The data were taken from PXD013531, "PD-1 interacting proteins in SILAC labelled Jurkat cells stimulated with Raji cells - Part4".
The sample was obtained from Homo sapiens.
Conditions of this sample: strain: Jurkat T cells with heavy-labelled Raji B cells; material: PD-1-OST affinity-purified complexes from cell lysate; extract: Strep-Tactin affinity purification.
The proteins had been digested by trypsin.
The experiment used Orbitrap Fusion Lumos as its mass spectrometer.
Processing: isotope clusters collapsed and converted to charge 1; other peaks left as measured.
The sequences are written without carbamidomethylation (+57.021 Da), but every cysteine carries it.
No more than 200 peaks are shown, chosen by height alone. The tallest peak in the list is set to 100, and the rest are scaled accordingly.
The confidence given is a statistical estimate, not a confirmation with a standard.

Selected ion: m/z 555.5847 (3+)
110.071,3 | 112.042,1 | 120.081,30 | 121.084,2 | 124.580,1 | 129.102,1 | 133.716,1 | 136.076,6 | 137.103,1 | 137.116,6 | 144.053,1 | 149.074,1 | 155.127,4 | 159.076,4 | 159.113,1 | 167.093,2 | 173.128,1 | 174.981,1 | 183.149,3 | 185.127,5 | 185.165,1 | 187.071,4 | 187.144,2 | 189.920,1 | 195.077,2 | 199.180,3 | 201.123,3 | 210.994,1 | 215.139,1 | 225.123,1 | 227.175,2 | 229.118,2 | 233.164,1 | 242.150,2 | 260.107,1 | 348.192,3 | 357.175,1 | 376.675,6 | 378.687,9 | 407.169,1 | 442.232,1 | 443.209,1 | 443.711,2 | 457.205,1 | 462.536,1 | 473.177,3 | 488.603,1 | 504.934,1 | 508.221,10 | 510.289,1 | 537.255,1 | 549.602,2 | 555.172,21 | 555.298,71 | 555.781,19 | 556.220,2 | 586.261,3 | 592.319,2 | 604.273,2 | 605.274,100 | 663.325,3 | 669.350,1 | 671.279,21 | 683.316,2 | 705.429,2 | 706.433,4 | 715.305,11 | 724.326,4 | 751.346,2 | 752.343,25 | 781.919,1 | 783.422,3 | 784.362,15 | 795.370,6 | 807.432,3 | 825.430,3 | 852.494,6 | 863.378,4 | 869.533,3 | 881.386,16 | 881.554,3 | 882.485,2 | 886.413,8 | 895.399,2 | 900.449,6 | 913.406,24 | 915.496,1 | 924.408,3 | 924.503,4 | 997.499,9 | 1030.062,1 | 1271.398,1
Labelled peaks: y1 +R[Label:13C(6)15N(4)] = 185.127; y2 +Y = 348.192; y4 +PC = 605.274; y5 +F = 752.343; y5^2 = 376.675; y6 +E = 881.386; b5 = 508.221; b6 +Y = 671.279; b7 +I = 784.362; b8 +E = 913.406; b8^2 = 457.205; y6-H2O = 863.378; b8-H2O = 895.399; int PHGD = 407.169; int HGDY = 473.177; int PHGDYI = 683.316; immonium H = 110.071; immonium F = 120.081; immonium Y = 136.076; immonium F 13C = 121.084
Putative peptide: TPHGDYIEFPCYR[Label:13C(6)15N(4)] (almost certain, 99%)
Modified residues: a heavy SILAC label on R13 | Precursor error: -0.3 ppm | Matched intensity: 49% | Backbone bonds with an ion: 7 of 12 | From protein: Polyunsaturated fatty acid 5-lipoxygenase (ALOX5, P09917) | Taxon: Homo sapiens | Observed mass: 1663.732 Da | Residues whose order the peaks leave open: T1-D5, P10-C11